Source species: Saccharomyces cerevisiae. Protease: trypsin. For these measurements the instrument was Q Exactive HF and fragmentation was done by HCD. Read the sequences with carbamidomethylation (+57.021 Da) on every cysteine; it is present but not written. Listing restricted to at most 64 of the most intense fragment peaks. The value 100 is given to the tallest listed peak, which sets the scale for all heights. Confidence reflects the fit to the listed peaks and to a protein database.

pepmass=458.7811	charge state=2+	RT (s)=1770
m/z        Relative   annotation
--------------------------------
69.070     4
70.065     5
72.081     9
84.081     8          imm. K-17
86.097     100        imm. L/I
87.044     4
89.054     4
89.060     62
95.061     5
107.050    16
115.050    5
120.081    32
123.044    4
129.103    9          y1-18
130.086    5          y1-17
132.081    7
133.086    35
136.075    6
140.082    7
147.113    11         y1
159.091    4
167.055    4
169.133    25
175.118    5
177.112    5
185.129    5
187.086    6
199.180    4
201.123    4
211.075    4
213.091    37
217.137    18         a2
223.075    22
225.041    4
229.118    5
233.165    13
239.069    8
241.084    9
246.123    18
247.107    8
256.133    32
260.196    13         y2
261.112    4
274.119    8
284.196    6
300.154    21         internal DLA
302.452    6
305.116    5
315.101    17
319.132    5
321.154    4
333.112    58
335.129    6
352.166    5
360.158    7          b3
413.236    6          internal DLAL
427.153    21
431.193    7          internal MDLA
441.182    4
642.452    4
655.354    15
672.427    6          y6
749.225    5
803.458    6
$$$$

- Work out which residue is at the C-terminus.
  Lysine, symbol K.

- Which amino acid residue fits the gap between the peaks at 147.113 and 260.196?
  The gap amounts to 113.083; the matching residue is leucine or isoleucine (L/I) at residue mass 113.084.

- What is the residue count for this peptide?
  8 residues long.

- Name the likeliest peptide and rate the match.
  * IMDLALLK - almost certain

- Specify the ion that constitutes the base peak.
  m/z: 86.097 | Ion: imm. L/I | Description: the immonium ion of leucine or isoleucine